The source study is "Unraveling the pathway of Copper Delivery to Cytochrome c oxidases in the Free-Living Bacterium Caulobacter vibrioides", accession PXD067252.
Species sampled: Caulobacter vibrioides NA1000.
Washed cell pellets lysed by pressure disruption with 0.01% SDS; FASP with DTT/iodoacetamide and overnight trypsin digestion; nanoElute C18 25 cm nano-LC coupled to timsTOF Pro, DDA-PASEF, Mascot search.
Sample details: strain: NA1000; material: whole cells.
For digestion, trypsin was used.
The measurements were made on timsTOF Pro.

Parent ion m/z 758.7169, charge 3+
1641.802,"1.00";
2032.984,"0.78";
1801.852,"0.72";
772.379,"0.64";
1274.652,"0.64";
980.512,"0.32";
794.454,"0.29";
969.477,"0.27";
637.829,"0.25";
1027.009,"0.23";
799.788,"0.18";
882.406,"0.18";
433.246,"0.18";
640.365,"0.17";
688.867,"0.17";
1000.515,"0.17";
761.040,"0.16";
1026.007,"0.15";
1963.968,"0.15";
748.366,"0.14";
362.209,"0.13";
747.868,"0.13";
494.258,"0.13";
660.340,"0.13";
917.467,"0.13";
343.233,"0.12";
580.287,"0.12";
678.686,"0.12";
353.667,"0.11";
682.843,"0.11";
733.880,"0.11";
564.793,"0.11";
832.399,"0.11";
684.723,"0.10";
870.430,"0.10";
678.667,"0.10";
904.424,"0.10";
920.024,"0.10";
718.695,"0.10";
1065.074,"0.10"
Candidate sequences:
#1 REGLGPLAADFFVEGGDAEPVK (0.90)
Elemental formula: C102H156N26O33
Error: -1.7 ppm
Intensity explained: 36%
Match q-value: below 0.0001
Source protein: Phosphoserine phosphatase (CCNA_02182, A0A0H3C974)
Location: 36-57
Species: Caulobacter vibrioides
Neutral mass: 2273.129 Da
Residues the ladder does not order: R1-L7, V13-E14, G15-E19, P20-K22
Fragment assignments:
1641.802,"1.00" (?);
2032.984,"0.78" (?);
1801.852,"0.72" (y18-NH3);
772.379,"0.64" (y8);
1274.652,"0.64" (b12);
980.512,"0.32" (b10);
794.454,"0.29" (b8);
969.477,"0.27" (?);
637.829,"0.25" (b12²⁺);
1027.009,"0.23" (?);
799.788,"0.18" (?);
882.406,"0.18" (?);
433.246,"0.18" (b9²⁺);
640.365,"0.17" (?);
688.867,"0.17" (?);
1000.515,"0.17" (?);
761.040,"0.16" (?);
1026.007,"0.15" (?);
1963.968,"0.15" (?);
748.366,"0.14" (?);
362.209,"0.13" (b7²⁺);
747.868,"0.13" (?);
494.258,"0.13" (?);
660.340,"0.13" (?);
917.467,"0.13" (?);
343.233,"0.12" (y3);
580.287,"0.12" (?);
678.686,"0.12" (?);
353.667,"0.11" (?);
682.843,"0.11" (?);
733.880,"0.11" (?);
564.793,"0.11" (?);
832.399,"0.11" (?);
684.723,"0.10" (?);
870.430,"0.10" (?);
678.667,"0.10" (?);
904.424,"0.10" (?);
920.024,"0.10" (?);
718.695,"0.10" (?);
1065.074,"0.10" (?)